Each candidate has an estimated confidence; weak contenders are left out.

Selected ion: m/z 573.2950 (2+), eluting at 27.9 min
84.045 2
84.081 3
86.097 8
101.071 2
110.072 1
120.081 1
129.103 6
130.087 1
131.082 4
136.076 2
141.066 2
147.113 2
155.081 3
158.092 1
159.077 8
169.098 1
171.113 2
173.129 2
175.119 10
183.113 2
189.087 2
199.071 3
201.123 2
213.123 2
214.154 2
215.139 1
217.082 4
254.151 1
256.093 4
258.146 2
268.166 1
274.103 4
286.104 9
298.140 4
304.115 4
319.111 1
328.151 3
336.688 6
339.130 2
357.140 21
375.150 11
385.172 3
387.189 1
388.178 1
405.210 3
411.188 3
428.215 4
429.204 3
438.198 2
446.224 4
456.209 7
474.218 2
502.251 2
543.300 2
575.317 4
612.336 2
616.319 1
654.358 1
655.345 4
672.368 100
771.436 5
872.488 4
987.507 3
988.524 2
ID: ASDTVPGITER
P(correct): 99%
Close rivals: none
Calculated monoisotopic mass: 1144.5724 Da
Bond coverage: 7 of 10
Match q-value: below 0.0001
Neutral mass: 1144.575 Da
Order not shown by the fragments: A1-S2, G7-I8, T9-E10
What each peak is: {"175.119": "y1", "405.210": "y3", "575.317": "y5", "672.368": "y6", "336.688": "y6++", "771.436": "y7", "872.488": "y8", "987.507": "y9", "159.077": "b2", "274.103": "b3", "375.150": "b4", "474.218": "b5", "158.092": "y1-NH3", "388.178": "y3-NH3", "654.358": "y6-H2O", "655.345": "y6-NH3", "141.066": "b2-H2O", "256.093": "b3-H2O", "357.140": "b4-H2O", "456.209": "b5-H2O", "131.082": "a2", "446.224": "a5", "155.081": "internal-PG", "171.113": "internal-GI", "173.129": "internal-TV-CO", "183.113": "internal-TV-H2O", "189.087": "internal-DT-CO", "199.071": "internal-DT-H2O", "201.123": "internal-TV", "215.139": "internal-IT", "217.082": "internal-DT", "254.151": "internal-VPG", "268.166": "internal-PGI", "286.104": "internal-SDT-H2O", "304.115": "internal-SDT", "84.045": "imm E-H2O", "86.097": "imm L/I"}

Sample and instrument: Sample source (organism): Burkholderia sp. H5.7(2011). Experimental condition: strain: SRS-46; genome: SAMN08567954; material: cells; treatment: untreated (no uranium); dose: 0 µM uranium; time: 1 day; medium: 4 M medium with 0.04% yeast extract. Proteins were proteolysed with trypsin. Spectra were acquired on Q Exactive.